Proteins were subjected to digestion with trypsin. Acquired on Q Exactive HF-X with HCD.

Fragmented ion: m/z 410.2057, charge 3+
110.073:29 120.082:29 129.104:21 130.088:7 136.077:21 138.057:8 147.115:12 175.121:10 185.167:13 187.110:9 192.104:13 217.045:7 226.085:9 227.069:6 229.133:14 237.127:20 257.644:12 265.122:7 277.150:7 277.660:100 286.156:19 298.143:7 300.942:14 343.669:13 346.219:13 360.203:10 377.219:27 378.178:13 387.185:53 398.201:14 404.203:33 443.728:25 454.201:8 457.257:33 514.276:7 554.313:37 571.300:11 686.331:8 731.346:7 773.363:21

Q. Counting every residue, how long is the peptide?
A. 11 residues in total.

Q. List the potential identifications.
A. QDVISDGHTTR
Confidence: confident

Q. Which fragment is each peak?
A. 110.073 (immonium H), 175.121 (y1+), 226.085 (b2-H2O+), 227.069 (b2-NH3+), 257.644 (y4++), 277.150 (y5-H2O++), 286.156 (y5++), 343.669 (y6++), 377.219 (y3+), 378.178 (y7-H2O++), 387.185 (y7++), 404.203 (prec-H2O+++), 443.728 (y8++), 514.276 (y4+), 571.300 (y5+), 686.331 (y6+), 773.363 (y7+)